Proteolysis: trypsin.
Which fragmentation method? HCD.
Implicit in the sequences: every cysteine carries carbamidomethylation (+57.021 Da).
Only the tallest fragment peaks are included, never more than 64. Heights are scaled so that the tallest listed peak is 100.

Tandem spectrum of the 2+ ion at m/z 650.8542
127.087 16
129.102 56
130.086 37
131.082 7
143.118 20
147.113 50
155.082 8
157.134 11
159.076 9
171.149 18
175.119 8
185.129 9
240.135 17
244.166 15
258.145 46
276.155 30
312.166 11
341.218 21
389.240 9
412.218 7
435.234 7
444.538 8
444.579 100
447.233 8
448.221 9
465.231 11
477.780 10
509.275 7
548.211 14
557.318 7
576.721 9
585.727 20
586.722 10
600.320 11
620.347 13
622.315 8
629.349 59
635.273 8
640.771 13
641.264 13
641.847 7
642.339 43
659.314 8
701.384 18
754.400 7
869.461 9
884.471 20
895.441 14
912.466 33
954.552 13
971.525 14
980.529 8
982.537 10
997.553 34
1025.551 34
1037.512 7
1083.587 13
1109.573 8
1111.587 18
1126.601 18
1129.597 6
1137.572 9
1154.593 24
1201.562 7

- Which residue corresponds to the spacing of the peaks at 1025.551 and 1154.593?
  Observed difference: 129.042. Matching residue: glutamate (E). Residue mass: 129.043.

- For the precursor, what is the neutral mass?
  Neutral mass: 1299.694 Da; formula: (m/z − 1.00728) × 2.

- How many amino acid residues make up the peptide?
  It has 12 residues.

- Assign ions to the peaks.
  - y1-H2O, 129.102
- y1-NH3, 130.086
- y1, 147.113
- y2-H2O, 258.145
- y2, 276.155
- b3-H2O, 312.166
- y3, 389.240
- b9-NH3^2, 448.221
- b5, 600.320
- precursor-H2O^2, 641.847
- precursor-NH3^2, 642.339
- y7, 701.384
- b7, 754.400
- a9, 884.471
- b9-NH3, 895.441
- b9, 912.466
- y9, 971.525
- a10, 997.553
- b10, 1025.551
- a11, 1126.601
- b11-NH3, 1137.572
- b11, 1154.593

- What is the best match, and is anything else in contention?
  (carb)-GTKNRPGSALEK [98%]

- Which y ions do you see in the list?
  y1, y2, y3, y7 and y9.